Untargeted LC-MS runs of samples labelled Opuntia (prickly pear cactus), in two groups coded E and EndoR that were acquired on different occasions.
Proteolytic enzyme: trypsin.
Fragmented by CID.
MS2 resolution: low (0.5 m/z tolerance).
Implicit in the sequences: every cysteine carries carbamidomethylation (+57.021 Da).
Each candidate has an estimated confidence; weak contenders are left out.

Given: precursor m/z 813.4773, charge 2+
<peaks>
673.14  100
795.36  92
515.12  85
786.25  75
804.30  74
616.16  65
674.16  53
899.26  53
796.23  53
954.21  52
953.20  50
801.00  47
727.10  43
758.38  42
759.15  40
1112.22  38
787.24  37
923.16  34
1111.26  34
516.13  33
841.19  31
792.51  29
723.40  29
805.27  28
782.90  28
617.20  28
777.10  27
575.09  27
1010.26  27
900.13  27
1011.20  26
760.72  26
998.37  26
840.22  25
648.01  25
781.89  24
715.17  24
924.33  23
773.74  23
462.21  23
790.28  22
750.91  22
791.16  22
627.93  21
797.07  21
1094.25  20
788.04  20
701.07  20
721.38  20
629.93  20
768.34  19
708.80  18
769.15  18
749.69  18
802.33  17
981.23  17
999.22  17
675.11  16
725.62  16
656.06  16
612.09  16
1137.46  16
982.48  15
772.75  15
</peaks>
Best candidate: SPITTQVIIGTPGTIK
Posterior probability: 90%
Modifications: none; Precursor error: +0.0 ppm; Intensity explained: 43%; Observed mass: 1624.940 Da
Fragment assignments:
<peaks>
673.14  100 "y7"
795.36  92 "unknown"
515.12  85 "y5"
786.25  75 "y8"
804.30  74 "precursor-18^2"
616.16  65 "y6"
674.16  53 "y7 isotope"
899.26  53 "y9"
796.23  53 "unknown"
954.21  52 "unknown"
953.20  50 "b9"
801.00  47 "unknown"
727.10  43 "b7"
758.38  42 "unknown"
759.15  40 "unknown"
1112.22  38 "unknown"
787.24  37 "y8 isotope"
923.16  34 "unknown"
1111.26  34 "b11"
516.13  33 "y5 isotope"
841.19  31 "unknown"
792.51  29 "unknown"
723.40  29 "unknown"
805.27  28 "unknown"
782.90  28 "unknown"
617.20  28 "y6 isotope"
777.10  27 "unknown"
575.09  27 "unknown"
1010.26  27 "b10"
900.13  27 "y9 isotope"
1011.20  26 "unknown"
760.72  26 "unknown"
998.37  26 "y10"
840.22  25 "b8"
648.01  25 "unknown"
781.89  24 "unknown"
715.17  24 "unknown"
924.33  23 "unknown"
773.74  23 "unknown"
462.21  23 "unknown"
790.28  22 "unknown"
750.91  22 "unknown"
791.16  22 "unknown"
627.93  21 "b6"
797.07  21 "unknown"
1094.25  20 "unknown"
788.04  20 "unknown"
701.07  20 "unknown"
721.38  20 "y14^2"
629.93  20 "unknown"
768.34  19 "unknown"
708.80  18 "unknown"
769.15  18 "unknown"
749.69  18 "unknown"
802.33  17 "unknown"
981.23  17 "unknown"
999.22  17 "y10 isotope"
675.11  16 "unknown"
725.62  16 "unknown"
656.06  16 "unknown"
612.09  16 "unknown"
1137.46  16 "unknown"
982.48  15 "unknown"
772.75  15 "unknown"
</peaks>